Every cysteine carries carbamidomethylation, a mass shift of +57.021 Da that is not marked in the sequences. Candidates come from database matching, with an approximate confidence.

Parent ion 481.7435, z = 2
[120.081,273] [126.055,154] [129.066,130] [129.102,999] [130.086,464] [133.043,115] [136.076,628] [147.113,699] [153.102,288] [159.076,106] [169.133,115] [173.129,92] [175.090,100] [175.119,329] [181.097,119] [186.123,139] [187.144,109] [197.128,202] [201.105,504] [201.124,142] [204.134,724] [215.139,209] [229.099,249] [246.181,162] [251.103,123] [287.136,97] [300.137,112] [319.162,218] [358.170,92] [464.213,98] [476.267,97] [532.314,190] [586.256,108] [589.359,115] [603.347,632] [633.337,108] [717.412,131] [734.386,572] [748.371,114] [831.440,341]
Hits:
1. MPMASAQVK	99%
Calculated mass: 961.4725 Da
Cleavages seen: 6 of 8
Precursor neutral mass: 961.472 Da
Residues whose order the peaks leave open: S5-Q7
Annotation:
- 129.102: y1-H2O
- 130.086: y1-NH3
- 147.113: y1
- 201.105: a2
- 229.099: b2
- 246.181: y2
- 287.136: int(SAQ)
- 300.137: int(PMA)
- 358.170: int(ASAQ)
- 532.314: y5
- 603.347: y6
- 734.386: y7
- 831.440: y8

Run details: Digested with trypsin. Peptides were fragmented with HCD and the spectra were recorded on Q Exactive HF.